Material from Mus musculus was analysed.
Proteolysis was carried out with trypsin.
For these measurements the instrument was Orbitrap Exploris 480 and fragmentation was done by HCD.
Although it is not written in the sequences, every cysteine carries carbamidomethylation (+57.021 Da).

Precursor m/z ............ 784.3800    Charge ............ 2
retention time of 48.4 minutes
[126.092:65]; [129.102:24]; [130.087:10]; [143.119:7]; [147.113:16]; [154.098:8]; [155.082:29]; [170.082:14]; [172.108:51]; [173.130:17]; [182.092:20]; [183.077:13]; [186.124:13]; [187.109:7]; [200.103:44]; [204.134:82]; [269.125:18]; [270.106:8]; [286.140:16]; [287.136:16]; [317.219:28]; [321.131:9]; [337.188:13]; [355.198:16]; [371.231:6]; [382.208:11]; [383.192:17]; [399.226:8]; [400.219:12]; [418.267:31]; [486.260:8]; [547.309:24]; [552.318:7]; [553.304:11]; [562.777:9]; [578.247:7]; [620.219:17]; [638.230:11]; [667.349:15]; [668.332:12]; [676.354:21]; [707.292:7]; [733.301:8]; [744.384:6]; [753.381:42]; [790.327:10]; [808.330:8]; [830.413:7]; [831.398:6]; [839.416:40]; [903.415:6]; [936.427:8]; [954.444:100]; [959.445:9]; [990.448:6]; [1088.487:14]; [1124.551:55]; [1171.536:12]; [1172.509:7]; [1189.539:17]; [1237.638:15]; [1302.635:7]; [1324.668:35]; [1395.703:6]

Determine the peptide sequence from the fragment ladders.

Precursor record: m/z 784.3800 | charge 2+ | neutral mass 1566.745 Da.

y ions, from the C-terminus, starting at water plus a proton (19.018):
y1 147.113: +128.095 = K
y2 204.134: +57.021 = G
y3 317.219: +113.085 = L/I
y4 418.267: +101.048 = T
y5 547.309: +129.042 = E
y6 676.354: +129.045 = E
y7 839.416: +163.062 = Y
y8 954.444: +115.028 = D
Step from the last y ion to MH+: 613.31 = unidentified residues

The b series goes from the N-terminus, and its starting value is a proton (1.007):
b2 200.103: +199.096 = a gap, perhaps A + Q
b3 287.136: +87.033 = S
b4 400.219: +113.083 = L/I

Given the precursor mass, the b ion at 400.219 and the y ion at 954.444 break bonds that are 214.10 apart: a gap, perhaps D + V

Combined: [199.096 Da]SL[214.10 Da]DYEETLGK. These steps give only the mass of each gap. I and L are not distinguished.

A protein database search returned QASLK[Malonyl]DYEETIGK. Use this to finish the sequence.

The gap of 199.096 is QA, calculated 199.096.
The gap of 214.10 is K[Malonyl], calculated 214.095.
The whole peptide comes to 1566.741 Da, against 1566.745 measured.

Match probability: 99%
Ion assignments: {"y1": 147.113, "y2": 204.134, "y3": 317.219, "y4": 418.267, "y5": 547.309, "y6": 676.354, "y7": 839.416, "y8": 954.444, "b2": 200.103, "b3": 287.136, "b4": 400.219, "y1-H2O": 129.102, "y1-NH3": 130.087, "y2-H2O": 186.124, "y2-NH3": 187.109, "y8-H2O": 936.427, "b2-H2O": 182.092, "b2-NH3": 183.077, "b3-H2O": 269.125, "b3-NH3": 270.106, "b4-H2O": 382.208, "b4-NH3": 383.192, "a2": 172.108, "int ASLK[Malonyl]": 486.260}